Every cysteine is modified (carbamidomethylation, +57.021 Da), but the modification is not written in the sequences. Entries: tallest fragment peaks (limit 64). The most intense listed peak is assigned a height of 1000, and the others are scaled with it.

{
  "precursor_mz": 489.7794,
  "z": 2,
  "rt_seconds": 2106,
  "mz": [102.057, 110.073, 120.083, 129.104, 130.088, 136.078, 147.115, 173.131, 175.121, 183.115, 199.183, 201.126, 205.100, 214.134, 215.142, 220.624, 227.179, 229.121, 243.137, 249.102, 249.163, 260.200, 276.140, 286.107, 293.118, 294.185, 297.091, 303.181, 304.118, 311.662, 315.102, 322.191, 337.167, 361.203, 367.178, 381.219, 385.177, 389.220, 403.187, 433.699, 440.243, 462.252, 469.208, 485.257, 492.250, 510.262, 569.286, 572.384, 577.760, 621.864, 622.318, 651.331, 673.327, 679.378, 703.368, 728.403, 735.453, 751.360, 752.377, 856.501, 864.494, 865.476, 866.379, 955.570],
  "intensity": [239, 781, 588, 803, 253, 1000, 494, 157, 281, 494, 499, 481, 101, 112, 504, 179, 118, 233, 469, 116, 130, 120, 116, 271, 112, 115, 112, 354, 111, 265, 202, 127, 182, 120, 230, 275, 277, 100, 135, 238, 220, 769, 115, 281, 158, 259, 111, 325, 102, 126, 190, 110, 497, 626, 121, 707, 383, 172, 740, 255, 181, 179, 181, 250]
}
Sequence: IITNQSFR (90%)
Modifications: none
Formula: C43H71N13O13
Calculated monoisotopic mass: 977.5294 Da
Share of listed intensity explained: 13%
Bonds covered: 4 of 7
Protein match: DNTP triphosphohydrolase (dgt, A0AAW9JTW3)
Position in protein: 37-44
Order not shown by the fragments: N4-S6
Fragment assignments: 752.377 y6+, 120.083 imm(F), 199.183 a2+, 175.121 y1+, 322.191 y2+, 227.179 b2+, 651.331 y5+

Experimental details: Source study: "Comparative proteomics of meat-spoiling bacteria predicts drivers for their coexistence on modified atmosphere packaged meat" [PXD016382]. Conditions of this sample: material: bacterial cells; medium: meat simulation medium; time: exponential growth phase. The proteins had been digested by trypsin. Acquired on Q Exactive HF-X with HCD.